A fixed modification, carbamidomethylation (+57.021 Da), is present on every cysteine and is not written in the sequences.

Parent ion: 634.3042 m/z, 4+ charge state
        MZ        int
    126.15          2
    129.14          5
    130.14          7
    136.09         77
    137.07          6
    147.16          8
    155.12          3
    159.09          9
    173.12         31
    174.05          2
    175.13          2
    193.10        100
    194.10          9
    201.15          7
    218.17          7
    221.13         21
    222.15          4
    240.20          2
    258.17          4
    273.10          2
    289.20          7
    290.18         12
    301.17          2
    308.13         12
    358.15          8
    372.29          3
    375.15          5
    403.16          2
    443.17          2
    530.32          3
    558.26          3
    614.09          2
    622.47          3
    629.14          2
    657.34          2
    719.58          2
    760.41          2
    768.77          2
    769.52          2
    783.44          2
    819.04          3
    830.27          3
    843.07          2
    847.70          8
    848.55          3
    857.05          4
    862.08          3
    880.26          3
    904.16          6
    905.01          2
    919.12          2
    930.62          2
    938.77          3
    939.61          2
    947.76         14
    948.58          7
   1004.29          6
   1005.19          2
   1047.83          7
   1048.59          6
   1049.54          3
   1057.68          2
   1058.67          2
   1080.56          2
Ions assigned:
y1 +R	175.13
b18^2+	947.76
Interpretation: DRHDGDFETIAGCGHGAPLQKPR
Confidence: 0.65

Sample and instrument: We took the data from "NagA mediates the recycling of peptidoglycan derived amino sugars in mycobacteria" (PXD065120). The sample was obtained from Mycolicibacterium smegmatis. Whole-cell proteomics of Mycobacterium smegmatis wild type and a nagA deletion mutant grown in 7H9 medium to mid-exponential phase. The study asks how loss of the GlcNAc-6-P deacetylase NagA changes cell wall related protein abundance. Recorded for this sample: material: whole cells; medium: Middlebrook 7H9; time: mid-exponential phase (OD600 0.8); genotype: wild type. Enzyme used for proteolysis: trypsin. Source instrument: Orbitrap Fusion. MS2 resolution: low (0.5 m/z tolerance).